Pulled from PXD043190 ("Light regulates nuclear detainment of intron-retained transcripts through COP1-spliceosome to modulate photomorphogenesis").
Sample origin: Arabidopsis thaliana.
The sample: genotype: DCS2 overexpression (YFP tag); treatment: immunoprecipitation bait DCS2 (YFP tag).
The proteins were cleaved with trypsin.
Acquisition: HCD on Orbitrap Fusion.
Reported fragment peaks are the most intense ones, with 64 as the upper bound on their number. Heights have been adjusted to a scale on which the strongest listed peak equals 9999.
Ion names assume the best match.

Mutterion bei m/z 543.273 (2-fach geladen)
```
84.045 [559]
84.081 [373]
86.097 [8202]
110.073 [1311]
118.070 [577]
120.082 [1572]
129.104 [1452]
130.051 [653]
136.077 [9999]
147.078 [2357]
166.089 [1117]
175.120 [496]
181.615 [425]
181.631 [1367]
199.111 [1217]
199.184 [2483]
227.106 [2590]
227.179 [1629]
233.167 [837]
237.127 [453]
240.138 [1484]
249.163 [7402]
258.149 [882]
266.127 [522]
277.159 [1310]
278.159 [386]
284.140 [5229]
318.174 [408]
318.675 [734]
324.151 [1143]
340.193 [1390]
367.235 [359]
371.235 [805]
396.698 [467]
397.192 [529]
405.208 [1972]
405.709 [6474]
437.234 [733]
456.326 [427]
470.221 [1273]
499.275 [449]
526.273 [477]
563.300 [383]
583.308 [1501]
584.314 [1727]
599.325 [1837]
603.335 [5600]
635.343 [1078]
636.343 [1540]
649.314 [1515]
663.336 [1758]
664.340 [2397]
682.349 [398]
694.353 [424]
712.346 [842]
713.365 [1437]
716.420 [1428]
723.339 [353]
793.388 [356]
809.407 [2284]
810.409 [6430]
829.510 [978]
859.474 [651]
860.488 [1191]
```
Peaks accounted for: 147.078 (y1 +Q), 284.140 (y2 +H), 470.221 (y3 +W), 583.308 (y4 +L), 712.346 (y5 +E), 809.407 (y6 +P), 405.208 (y6²⁺), 277.159 (b2 +IY), 130.051 (y1-NH3), 266.127 (y2-H2O), 249.163 (a2), 199.111 (internal PE-CO), 227.106 (internal PE), 324.151 (internal WH), 340.193 (internal PEL), 437.234 (internal LWH), 526.273 (internal PELW), 663.336 (internal PELWH), 84.045 (immonium E-H2O), 86.097 (immonium L/I), 110.073 (immonium H), 136.077 (immonium Y)
Top hit: IYPELWHQ - 99%
Modifications: none
Theoretical neutral mass: 1084.5342 Da
Observed mass: 1084.531 Da
Peptide ends: one end was not made by the enzyme